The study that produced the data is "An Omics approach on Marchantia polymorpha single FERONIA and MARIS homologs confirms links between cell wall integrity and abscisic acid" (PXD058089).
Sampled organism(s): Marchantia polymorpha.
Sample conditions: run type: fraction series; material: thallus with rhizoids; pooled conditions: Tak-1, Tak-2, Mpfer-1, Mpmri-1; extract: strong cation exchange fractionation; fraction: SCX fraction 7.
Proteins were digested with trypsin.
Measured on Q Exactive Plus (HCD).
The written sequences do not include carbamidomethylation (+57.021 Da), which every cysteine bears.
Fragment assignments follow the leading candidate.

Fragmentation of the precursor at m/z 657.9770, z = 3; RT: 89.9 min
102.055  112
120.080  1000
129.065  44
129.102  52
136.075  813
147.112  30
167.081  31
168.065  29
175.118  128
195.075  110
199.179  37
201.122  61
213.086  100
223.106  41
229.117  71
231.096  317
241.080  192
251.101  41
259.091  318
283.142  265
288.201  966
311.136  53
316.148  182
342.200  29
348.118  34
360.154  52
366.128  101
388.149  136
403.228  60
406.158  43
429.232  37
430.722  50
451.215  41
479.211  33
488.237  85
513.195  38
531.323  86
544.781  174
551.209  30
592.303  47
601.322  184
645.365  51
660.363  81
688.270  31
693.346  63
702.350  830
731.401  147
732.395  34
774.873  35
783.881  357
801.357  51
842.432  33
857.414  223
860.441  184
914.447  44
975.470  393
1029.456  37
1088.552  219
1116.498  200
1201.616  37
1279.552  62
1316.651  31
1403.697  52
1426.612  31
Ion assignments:
- y1, 175.118
- y2, 288.201
- y3, 403.228
- y4, 531.323
- y5, 660.363
- y6, 731.401
- y7, 860.441
- y7^2+, 430.722
- y8, 975.470
- y8^2+, 488.237
- y9, 1088.552
- y9^2+, 544.781
- y10^2+, 601.322
- y11, 1316.651
- y12, 1403.697
- y12^2+, 702.350
- y13^2+, 783.881
- y14^2+, 857.414
- b2, 259.091
- b3, 406.158
- y7-H2O, 842.432
- y12-H2O^2+, 693.346
- y13-H2O^2+, 774.873
- b2-H2O, 241.080
- b3-H2O, 388.149
- b4-H2O, 551.209
- a1, 102.055
- a2, 231.096
- int DL-CO, 201.122
- int YS-CO, 223.106
- int DL, 229.117
- int YS, 251.101
- int FY-CO, 283.142
- int FY, 311.136
- int SDL, 316.148
- int DLL, 342.200
- int YSD-H2O, 348.118
- int YSD, 366.128
- int SDLL, 429.232
- int YSDL, 479.211
- int FYSD, 513.195
- immonium F, 120.080
- immonium Y, 136.075
Suggested sequence: EEFYSDLLDEAEKDIR
Confidence in the match: high
Modified residues: none
Calculated monoisotopic mass: 1970.9109 Da
Error: -0.9 ppm
Matched intensity: 88%